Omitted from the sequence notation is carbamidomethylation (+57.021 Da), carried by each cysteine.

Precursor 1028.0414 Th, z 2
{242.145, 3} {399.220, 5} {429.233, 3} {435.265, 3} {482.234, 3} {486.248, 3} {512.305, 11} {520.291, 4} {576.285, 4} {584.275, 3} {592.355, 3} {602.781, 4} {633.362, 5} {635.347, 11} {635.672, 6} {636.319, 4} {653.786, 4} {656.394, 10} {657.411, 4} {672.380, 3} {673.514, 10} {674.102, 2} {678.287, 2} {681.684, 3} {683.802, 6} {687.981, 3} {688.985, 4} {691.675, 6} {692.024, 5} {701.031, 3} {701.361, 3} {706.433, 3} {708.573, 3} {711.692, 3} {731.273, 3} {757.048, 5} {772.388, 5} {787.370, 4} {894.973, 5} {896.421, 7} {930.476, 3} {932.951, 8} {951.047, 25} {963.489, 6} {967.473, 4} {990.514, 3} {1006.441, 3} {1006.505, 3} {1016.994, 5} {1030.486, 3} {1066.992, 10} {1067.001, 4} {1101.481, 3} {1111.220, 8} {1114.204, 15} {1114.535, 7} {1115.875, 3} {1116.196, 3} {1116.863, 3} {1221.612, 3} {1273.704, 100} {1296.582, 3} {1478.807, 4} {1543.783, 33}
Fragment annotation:
- 520.291: y4
- 633.362: y5 +I
- 990.514: y8 +DEI
- 1543.783: y13
- 772.388: y13²⁺
- 399.220: b4
- 512.305: b5 +I
Hits:
#1 IVDAIPVNENDEIIIMTR (tentative)
Measured neutral mass: 2054.068 Da

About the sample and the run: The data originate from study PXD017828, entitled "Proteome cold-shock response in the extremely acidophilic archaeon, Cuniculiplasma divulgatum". The analysed material came from Cuniculiplasma divulgatum. Recorded for this sample: strain: S5 (JCM 30642T); material: cells; medium: modified DSMZ medium 88. Proteolysis: trypsin.